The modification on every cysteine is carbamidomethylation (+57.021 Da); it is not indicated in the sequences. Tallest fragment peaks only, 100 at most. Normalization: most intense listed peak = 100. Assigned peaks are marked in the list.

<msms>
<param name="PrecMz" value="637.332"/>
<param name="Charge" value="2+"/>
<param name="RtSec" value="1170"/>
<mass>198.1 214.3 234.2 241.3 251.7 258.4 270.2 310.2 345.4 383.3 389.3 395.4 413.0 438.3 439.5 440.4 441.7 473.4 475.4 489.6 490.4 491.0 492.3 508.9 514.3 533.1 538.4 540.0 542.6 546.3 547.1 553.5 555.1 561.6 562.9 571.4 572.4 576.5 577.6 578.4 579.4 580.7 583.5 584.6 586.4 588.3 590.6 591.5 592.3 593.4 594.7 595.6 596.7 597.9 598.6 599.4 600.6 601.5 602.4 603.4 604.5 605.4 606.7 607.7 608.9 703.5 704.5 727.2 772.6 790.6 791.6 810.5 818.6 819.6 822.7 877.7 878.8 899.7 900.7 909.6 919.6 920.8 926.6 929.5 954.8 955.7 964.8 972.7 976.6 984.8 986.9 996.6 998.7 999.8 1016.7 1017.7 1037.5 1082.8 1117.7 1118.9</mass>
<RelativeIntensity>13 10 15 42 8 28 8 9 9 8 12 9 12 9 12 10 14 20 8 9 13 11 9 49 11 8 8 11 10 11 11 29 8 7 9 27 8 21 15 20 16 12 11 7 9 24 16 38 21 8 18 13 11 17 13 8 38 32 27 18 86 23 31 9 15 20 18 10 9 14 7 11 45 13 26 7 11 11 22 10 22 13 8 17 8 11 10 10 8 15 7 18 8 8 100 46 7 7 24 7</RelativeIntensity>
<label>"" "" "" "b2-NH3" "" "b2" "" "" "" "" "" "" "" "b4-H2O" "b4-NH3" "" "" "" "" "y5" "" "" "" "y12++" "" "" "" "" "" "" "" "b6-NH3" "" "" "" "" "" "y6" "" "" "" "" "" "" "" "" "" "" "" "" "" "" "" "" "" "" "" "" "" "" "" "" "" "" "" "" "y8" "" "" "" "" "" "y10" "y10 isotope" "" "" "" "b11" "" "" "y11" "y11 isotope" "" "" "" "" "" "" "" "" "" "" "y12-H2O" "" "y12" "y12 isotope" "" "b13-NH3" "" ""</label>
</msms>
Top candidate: TRPTGGGASGGISR
Assignment confidence: 0.99
Other contenders: none
PTMs: none
Calculated mass: 1272.6535 Da
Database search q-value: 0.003
Source protein: Ataxin-2 homolog (Atx2, Q8SWR8)
Location: 9-22
Order not fixed by the main ion series: T1-R2, G7-A8, I12-R14

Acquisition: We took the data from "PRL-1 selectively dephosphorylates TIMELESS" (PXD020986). The specimen is from Drosophila melanogaster. Recorded for this sample: strain: S2; material: cells, immunoprecipitated gel band. Digest: trypsin. Spectra from LTQ Orbitrap Elite, fragmentation method CID. Fragment masses are of low resolution, good to about 0.5 m/z.